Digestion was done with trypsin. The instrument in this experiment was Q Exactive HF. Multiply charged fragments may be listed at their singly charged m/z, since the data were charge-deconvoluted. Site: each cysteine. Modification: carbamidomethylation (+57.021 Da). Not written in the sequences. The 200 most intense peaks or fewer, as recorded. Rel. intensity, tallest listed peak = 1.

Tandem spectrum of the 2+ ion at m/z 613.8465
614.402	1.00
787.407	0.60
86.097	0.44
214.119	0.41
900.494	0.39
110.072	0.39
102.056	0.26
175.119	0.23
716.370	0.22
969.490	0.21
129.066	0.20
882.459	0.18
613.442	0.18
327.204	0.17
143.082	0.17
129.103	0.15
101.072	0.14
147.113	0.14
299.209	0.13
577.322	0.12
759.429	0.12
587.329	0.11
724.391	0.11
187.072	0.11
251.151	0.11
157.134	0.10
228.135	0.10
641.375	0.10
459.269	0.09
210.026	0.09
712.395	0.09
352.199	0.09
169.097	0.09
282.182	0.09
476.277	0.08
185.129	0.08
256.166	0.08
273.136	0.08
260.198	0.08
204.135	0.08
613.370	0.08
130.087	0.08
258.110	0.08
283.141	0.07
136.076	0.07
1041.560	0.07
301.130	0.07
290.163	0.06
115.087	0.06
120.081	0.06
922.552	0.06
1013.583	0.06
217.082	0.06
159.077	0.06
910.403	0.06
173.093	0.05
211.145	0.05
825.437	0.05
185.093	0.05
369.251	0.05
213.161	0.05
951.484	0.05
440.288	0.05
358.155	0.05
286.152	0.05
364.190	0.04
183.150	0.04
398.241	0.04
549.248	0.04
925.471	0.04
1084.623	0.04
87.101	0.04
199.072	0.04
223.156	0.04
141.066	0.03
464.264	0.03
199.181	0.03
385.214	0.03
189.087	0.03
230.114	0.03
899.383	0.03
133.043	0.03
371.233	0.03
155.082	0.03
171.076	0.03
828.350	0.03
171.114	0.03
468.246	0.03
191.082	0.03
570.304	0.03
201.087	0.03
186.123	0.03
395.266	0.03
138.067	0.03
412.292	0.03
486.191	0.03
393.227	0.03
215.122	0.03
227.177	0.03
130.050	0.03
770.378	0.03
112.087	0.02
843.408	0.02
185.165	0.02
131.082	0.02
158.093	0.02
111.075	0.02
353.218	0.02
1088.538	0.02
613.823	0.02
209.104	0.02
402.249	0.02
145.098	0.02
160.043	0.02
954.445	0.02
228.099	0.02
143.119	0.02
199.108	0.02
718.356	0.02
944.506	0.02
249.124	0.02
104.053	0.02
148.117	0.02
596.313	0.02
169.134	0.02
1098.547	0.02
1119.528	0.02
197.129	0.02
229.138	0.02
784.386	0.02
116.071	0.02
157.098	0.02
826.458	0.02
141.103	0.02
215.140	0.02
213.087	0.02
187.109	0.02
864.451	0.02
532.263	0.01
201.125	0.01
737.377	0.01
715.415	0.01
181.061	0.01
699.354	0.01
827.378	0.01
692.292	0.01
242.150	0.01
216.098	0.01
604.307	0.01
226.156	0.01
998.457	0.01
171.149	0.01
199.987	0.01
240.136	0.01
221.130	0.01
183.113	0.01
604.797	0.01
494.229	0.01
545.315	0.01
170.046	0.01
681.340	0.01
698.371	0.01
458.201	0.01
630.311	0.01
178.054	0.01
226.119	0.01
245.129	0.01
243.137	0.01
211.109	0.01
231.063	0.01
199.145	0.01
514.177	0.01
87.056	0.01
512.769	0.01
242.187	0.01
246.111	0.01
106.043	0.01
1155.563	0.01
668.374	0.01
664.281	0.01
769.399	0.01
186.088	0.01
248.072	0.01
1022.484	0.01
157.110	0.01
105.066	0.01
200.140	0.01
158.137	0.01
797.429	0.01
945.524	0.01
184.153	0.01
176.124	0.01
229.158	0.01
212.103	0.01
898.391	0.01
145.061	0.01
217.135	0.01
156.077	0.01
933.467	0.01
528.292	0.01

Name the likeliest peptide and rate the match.
AAALLAEQGVQR, 99%

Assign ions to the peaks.
y1 (175.119) | y3 (402.249) | y4 (459.269) | y5 (587.329) | y6 (716.370) | y7 (787.407) | y8 (900.494) | y9 (1013.583) | y10 (1084.623) | b2 (143.082) | b3 (214.119) | b4 (327.204) | b5 (440.288) | y1-18 (157.110) | y1-17 (158.093) | y2-17 (286.152) | y5-17 (570.304) | y7-18 (769.399) | y7-17 (770.378) | a2 (115.087) | a3 (186.123) | a4 (299.209) | a5 (412.292) | internal AAL (256.166) | internal AALL (369.251) | L/I immonium (86.097) | Q immonium (101.072) | E immonium (102.056) | R-17 immonium (112.087) | L/I immonium 13C (87.101) | y1 13C (176.124) | b3 13C (215.122)

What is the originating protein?
SnoaL-like domain-containing protein (SRIMR7_02430, A0ABY3YUI3), residues 71 to 82.

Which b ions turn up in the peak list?
b2, b3, b4 and b5.